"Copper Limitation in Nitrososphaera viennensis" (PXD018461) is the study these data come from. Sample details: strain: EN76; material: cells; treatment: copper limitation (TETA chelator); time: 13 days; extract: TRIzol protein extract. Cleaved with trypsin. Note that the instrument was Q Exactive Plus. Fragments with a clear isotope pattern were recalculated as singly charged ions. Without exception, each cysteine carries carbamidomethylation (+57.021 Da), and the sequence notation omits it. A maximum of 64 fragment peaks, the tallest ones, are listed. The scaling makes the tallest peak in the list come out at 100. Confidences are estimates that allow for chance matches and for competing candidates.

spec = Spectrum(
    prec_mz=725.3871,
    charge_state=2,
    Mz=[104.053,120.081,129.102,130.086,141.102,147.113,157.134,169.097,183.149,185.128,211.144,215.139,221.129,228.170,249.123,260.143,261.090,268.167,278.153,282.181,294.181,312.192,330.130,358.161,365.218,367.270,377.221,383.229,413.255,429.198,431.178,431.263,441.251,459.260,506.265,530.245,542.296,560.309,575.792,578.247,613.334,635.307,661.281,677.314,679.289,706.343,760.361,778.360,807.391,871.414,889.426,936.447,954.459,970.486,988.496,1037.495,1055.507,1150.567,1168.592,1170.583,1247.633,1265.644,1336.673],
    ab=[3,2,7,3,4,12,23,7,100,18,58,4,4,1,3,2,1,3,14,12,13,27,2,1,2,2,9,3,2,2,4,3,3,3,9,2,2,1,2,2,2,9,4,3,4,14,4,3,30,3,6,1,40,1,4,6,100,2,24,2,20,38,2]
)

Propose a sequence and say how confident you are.
1. IAPLTFTAEEVMK [near certain]

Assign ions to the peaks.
[(104.05, "immonium M"), (120.08, "immonium F"), (129.10, "y1-18"), (130.09, "y1-17"), (141.10, "int. AP-28"), (147.11, "y1"), (157.13, "a2"), (169.10, "int. AP"), (183.15, "int. PL-28"), (185.13, "b2"), (211.14, "int. PL"), (215.14, "int. LT"), (221.13, "int. TF-28"), (249.12, "int. TF"), (260.14, "y2-18"), (278.15, "y2"), (282.18, "b3"), (294.18, "int. PLT-18"), (312.19, "int. PLT"), (330.13, "int. AEE"), (358.16, "int. EEV"), (377.22, "y3"), (383.23, "int. APLT"), (429.20, "int. AEEV"), (431.18, "int. TAEE"), (459.26, "int. PLTF"), (506.27, "y4"), (560.31, "int. PLTFT"), (575.79, "y10-18^2"), (635.31, "y5"), (706.34, "y6"), (807.39, "y7"), (936.45, "y8-18"), (954.46, "y8"), (1037.50, "y9-18"), (1055.51, "y9"), (1168.59, "y10"), (1247.63, "y11-18"), (1265.64, "y11"), (1336.67, "y12")]

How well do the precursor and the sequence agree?
Referenced to the computed m/z of 725.3865, the error is +0.8 ppm.